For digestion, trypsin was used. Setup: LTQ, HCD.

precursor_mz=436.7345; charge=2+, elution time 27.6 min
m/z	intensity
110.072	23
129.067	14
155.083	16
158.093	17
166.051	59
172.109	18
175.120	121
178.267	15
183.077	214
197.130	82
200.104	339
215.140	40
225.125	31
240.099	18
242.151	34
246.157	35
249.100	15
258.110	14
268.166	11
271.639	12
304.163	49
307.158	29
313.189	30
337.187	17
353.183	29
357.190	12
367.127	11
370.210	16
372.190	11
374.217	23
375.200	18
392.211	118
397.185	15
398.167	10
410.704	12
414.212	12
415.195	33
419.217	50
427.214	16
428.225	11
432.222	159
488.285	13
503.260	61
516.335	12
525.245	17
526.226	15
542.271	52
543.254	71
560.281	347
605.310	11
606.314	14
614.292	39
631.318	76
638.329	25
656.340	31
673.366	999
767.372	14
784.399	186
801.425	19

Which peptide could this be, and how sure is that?
#1 AQLQQER - confident

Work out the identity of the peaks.
* 158.093 = y1-NH3
* 172.109 = a2
* 175.120 = y1
* 183.077 = b2-NH3
* 200.104 = b2
* 240.099 = int. QE-H2O
* 242.151 = int. QL
* 258.110 = int. QE
* 271.639 = y4-H2O++
* 304.163 = y2
* 313.189 = b3
* 337.187 = y5++
* 370.210 = int. QLQ
* 392.211 = y6-H2O++
* 414.212 = y3-H2O
* 415.195 = y3-NH3
* 428.225 = p-NH3++
* 432.222 = y3
* 542.271 = y4-H2O
* 543.254 = y4-NH3
* 560.281 = y4
* 656.340 = y5-NH3
* 673.366 = y5
* 784.399 = y6-NH3
* 801.425 = y6

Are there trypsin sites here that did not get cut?
The peptide contains none.

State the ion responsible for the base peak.
The ion at m/z 673.366 is y5, corresponding to the last 5 residues (LQQER), charge 1+.

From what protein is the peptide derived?
Hypothetical conserved protein (RHE_CH01545, Q2K9Y8), residues 681 to 687.

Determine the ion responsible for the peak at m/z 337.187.
m/z 337.187 corresponds to y5++, i.e. the last 5 residues (LQQER), charge 2+.